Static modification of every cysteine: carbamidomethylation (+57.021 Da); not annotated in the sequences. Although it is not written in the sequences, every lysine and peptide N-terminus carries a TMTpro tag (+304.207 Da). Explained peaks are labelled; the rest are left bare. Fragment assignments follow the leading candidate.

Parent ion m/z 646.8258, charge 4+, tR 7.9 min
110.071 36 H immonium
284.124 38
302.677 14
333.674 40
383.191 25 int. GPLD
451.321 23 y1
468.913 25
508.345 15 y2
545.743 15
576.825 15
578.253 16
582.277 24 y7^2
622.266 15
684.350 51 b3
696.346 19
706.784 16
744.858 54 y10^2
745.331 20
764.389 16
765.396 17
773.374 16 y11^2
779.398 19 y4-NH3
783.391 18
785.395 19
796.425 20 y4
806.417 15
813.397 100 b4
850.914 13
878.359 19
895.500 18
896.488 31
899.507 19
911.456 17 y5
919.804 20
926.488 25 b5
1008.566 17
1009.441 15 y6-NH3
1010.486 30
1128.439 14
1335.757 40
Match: YSEEILGPLDHDDQCGK (prob. 99%)
Chemical formula: C99[13C]14H176N24[15N]4O38S
Theoretical neutral mass: 2583.2772 Da
Precursor error: -1.2 ppm
Explained intensity: 45%
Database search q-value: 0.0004
Taxon: Homo sapiens
Precursor neutral mass: 2583.274 Da

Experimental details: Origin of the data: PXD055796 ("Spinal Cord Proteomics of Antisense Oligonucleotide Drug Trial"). organism=Homo sapiens. Experimental condition: run type: fraction series; material: spinal cord tissue; extract: high-pH reversed-phase peptide fraction; fraction: 54. enzyme=trypsin. Which instrument and fragmentation? Orbitrap Astral and HCD.